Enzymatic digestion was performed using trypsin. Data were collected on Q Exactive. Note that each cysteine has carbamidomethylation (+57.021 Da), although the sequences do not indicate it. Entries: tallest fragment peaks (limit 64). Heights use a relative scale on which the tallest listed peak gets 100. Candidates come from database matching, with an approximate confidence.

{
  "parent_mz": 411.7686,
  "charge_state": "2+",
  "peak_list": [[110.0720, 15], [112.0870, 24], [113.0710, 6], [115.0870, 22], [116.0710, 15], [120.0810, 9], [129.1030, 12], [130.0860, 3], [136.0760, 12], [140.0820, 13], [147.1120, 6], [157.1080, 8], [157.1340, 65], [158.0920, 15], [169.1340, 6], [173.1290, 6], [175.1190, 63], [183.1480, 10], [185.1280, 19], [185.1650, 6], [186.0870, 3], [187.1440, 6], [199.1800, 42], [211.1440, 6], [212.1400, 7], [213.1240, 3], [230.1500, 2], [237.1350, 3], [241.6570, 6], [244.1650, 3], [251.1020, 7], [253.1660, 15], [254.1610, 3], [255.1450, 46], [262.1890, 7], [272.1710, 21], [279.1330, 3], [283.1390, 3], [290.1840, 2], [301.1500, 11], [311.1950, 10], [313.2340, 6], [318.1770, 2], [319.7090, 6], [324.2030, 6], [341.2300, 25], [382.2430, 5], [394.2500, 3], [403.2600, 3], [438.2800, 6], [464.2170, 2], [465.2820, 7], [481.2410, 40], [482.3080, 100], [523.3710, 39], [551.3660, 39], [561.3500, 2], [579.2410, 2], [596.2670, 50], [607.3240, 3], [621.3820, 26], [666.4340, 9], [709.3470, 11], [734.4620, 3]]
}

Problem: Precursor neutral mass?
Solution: With 1.00728 as the proton mass, (m/z − 1.00728) × 2 = 821.523 Da.

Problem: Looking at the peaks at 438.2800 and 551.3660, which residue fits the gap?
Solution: The two peaks differ by 113.0860; this matches leucine or isoleucine (L/I), residue mass 113.0841.

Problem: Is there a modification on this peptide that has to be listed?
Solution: Nope.

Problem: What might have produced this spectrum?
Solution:
1. ALRPIPR - 95%

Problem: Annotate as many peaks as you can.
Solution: 112.0870: R-NH3 immonium, 157.1080: y1-H2O+, 157.1340: a2+, 158.0920: y1-NH3+, 175.1190: y1+, 183.1480: int. PI-CO, 185.1280: b2+, 211.1440: int. PI, 241.6570: y4++, 254.1610: y2-H2O+, 255.1450: y2-NH3+, 272.1710: y2+, 311.1950: y5-NH3++, 313.2340: a3+, 319.7090: y5++, 324.2030: b3-NH3+, 341.2300: b3+, 403.2600: prec-NH3++, 438.2800: b4+, 465.2820: y4-NH3+, 482.3080: y4+, 523.3710: a5+, 551.3660: b5+, 621.3820: y5-NH3+, 734.4620: y6-NH3+

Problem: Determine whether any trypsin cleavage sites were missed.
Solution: Missed sites: 0.

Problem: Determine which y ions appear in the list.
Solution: y1, y2, y4 and y5.

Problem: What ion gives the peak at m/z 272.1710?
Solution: mz=272.1710; ion=y2+; description=the last 2 residues (PR), charge 1+